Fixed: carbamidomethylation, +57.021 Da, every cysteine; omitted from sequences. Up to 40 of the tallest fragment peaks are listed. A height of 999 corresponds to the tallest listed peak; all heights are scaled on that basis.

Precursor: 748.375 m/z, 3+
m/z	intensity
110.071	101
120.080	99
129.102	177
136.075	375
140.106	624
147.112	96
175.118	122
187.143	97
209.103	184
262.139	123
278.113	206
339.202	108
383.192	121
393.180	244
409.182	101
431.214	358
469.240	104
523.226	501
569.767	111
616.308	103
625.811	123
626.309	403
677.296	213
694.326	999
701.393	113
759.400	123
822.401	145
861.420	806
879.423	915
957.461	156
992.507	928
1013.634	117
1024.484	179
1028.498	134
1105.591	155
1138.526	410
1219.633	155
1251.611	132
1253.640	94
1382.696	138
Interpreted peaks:
  147.11 y1
  262.14 y2
  393.18 y3
  822.40 y7
  879.42 y8
  992.51 y9
  1105.59 y10
  1219.63 y11
  1382.70 y12
  209.10 b2
  409.18 b4
  523.23 b5
  677.30 b7
  861.42 b8
  431.21 b8++
  1024.48 b9
  1138.53 b10
  569.77 b10++
  1251.61 b11
  626.31 b11++
  129.10 y1-H2O
  278.11 int. YN
  339.20 int. PGK[Propionyl]
  616.31 int. PGK[Propionyl]YN
  110.07 imm(H)
  136.08 imm(Y)
Candidates:
#1 HAAENPGK[Propionyl]YNILGTNTIMDK - fairly confident
PTMs: propionylation on K8
Chemical formula: C97H155N27O32S
Monoisotopic mass: 2242.1052 Da
Matched intensity: 71%
Cleavages seen: 13 of 19
Organism: Homo sapiens
Neutral mass: 2242.103 Da
Residues whose order the peaks leave open: H1-A2, A3-E4, P6-G7, T14-I17

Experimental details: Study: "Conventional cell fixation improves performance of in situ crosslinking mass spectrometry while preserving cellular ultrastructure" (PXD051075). Organisms in this study: Escherichia coli and Homo sapiens. Conditions of this sample: strain: A549; material: cells; treatment: 4% formaldehyde fixation; dose: 1 mM labeling reagent; time: 30 min labeling; medium: Ham's F-12K with 10% FBS. Protein cleavage by trypsin. Fragmentation by HCD; spectra measured on Orbitrap Eclipse.